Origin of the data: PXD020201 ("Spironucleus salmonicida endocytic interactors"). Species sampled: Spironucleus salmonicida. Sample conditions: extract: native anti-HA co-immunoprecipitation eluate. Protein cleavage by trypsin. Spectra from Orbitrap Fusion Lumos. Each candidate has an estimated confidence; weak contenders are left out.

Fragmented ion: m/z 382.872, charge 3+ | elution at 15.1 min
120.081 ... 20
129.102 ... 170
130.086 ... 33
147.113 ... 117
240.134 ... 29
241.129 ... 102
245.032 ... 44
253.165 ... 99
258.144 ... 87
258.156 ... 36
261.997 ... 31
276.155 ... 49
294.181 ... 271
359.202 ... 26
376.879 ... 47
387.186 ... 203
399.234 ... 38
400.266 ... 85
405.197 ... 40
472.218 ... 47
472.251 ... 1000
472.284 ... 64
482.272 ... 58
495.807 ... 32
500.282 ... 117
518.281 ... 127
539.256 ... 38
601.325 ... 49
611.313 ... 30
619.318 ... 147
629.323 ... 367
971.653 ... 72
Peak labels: 129.102 [y1-H2O] | 130.086 [y1-NH3] | 147.113 [y1] | 253.165 [b2-NH3] | 258.144 [y2-H2O] | 276.155 [y2] | 387.186 [y3-H2O] | 399.234 [b3] | 405.197 [y3] | 472.284 [a4] | 482.272 [b4-H2O] | 500.282 [b4] | 518.281 [y4] | 601.325 [a5] | 611.313 [b5-H2O] | 629.323 [b5]
Best candidate: LRETEIEEK (near certain, 99%)
Intensity explained: 45%
Cleavages seen: 6 of 8
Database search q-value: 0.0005
Protein match: Radial spokehead-like protein (SS50377_16655, V6LH27)
Location: 601-609